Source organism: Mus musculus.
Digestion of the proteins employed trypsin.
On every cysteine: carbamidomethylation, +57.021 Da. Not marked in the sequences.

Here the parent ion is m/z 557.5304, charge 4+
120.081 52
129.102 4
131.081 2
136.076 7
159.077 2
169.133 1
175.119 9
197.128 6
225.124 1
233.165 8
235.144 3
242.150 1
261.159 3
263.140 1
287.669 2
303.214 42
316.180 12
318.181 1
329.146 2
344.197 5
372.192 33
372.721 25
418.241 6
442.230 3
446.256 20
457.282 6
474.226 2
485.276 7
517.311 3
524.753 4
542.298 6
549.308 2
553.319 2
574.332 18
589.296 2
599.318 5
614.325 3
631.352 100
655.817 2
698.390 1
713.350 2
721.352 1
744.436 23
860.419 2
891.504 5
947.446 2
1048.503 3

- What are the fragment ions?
  y1 +R 175.119; y4 +HQL 553.319; y5 +C 713.350; y6 +F 860.419; y7 +S 947.446; y7++ 474.226; y8 +T 1048.503; y8++ 524.753; y10++ +YV 655.817; b2 +GT 159.077; b7 721.352; a2 131.081; immonium F 120.081; immonium Y 136.076

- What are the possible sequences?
  #1 GTSAFKEPVYVTSFCHQLR (0.99)

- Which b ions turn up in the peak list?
  b2 and b7.

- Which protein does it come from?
  Broad substrate specificity ATP-binding cassette transporter ABCG2 (Abcg2, Q7TMS5), residues 360 to 378.

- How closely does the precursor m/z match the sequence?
  With a calculated m/z of 557.5296, the error comes to +1.5 ppm.